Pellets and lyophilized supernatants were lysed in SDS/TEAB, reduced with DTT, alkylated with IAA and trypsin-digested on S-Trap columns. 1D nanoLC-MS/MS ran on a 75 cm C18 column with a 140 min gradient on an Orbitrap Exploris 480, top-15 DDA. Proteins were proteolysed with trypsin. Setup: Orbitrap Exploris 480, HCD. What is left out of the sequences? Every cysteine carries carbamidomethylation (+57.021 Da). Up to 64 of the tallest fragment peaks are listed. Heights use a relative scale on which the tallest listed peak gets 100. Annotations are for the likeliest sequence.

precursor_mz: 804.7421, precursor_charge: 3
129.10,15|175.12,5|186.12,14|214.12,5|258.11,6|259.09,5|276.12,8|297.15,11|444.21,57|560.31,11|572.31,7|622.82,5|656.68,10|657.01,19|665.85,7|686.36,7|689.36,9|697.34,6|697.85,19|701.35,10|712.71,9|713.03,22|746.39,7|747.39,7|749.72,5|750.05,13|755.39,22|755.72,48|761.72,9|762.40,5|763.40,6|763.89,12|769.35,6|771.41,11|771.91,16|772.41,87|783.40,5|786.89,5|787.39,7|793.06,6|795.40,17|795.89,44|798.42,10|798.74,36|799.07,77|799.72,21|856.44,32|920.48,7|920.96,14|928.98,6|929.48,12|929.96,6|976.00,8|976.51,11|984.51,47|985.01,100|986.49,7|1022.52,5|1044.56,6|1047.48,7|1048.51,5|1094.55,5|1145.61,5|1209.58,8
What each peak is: 258.11: y2-H2O | 259.09: y2-NH3 | 276.12: y2 | 297.15: int. PAQ | 444.21: y4 | 572.31: y5 | 686.36: b12++ | 701.35: y6 | 798.74: precursor-H2O+++ | 799.07: precursor-NH3+++ | 856.44: b16++ | 920.96: b17++ | 976.00: b18-H2O++ | 976.51: b18-H2O++ 13C | 985.01: b18++
Possible sequences:
1. RPNNPPRPQGEKPAGN[Deamidated]EKPAQE (prob. 0.30)
2. RPN[Deamidated]NPPRPQGEKPAGNEKPAQE (prob. 0.20)